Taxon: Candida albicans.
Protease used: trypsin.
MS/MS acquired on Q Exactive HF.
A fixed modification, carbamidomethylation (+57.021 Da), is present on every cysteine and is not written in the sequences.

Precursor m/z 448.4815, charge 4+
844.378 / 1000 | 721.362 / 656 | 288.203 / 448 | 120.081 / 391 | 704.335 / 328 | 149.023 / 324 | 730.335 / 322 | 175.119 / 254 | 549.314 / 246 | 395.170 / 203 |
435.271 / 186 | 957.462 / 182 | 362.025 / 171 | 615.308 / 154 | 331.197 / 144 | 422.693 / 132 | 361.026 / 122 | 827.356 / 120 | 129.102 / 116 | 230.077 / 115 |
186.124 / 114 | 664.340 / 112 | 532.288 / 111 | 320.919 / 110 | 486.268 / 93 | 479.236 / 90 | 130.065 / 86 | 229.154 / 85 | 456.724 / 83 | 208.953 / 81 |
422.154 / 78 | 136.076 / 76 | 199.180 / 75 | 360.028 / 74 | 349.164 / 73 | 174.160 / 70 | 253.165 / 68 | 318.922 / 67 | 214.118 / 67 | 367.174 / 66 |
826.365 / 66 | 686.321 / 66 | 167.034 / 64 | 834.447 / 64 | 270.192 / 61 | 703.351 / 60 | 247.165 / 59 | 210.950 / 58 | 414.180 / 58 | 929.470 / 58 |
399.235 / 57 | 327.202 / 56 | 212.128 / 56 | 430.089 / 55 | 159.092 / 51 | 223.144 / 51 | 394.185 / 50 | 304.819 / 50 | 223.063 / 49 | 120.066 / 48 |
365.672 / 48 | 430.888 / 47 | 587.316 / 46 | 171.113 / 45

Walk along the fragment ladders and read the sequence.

The 4+ precursor at m/z 448.4815 corresponds to a neutral mass of 1789.897 Da.

y series from the C-terminal end, starting value H2O + H+ (19.018):
y1 175.119: +156.101 = R
y2 288.203: +113.084 = L/I
y3 435.271: +147.068 = F
y4 549.314: +114.043 = N
y5 664.340: +115.026 = D
y6 721.362: +57.022 = G
y7 834.447: +113.085 = L/I
Spacing between the final y ion and MH+: 956.46 = a gap of unknown composition

b ladder, read from the N-terminal end, beginning with a proton (1.007):
b2 270.192: +269.185 = a gap (could be L/I + R, in either order)
b3 399.235: +129.043 = E
b4 486.268: +87.033 = S
b5 615.308: +129.040 = E
b6 730.335: +115.027 = D
b7 844.378: +114.043 = N
b8 957.462: +113.084 = L/I

These steps get as far as [269.185]ESEDNLLGDNFLR, leaving the gaps open. L is written for L/I.

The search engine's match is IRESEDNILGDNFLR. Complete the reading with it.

The gap of 269.185 is IR, calculated 269.185.
Peptide mass: 1789.896 Da (calculated).

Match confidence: 0.99
Peak identities: [(120.081, "imm F"), (171.113, "int(LG)"), (175.119, "y1"), (230.077, "int(DN)"), (253.165, "b2-NH3"), (270.192, "b2"), (288.203, "y2"), (365.672, "b6++"), (399.235, "b3"), (414.180, "b7-NH3++"), (422.693, "b7++"), (435.271, "y3"), (479.236, "b8++"), (486.268, "b4"), (532.288, "y4-NH3"), (549.314, "y4"), (587.316, "a5"), (615.308, "b5"), (664.340, "y5"), (703.351, "y6-H2O"), (704.335, "y6-NH3"), (721.362, "y6"), (730.335, "b6"), (826.365, "b7-H2O"), (827.356, "b7-NH3"), (834.447, "y7"), (844.378, "b7"), (929.470, "a8"), (957.462, "b8")]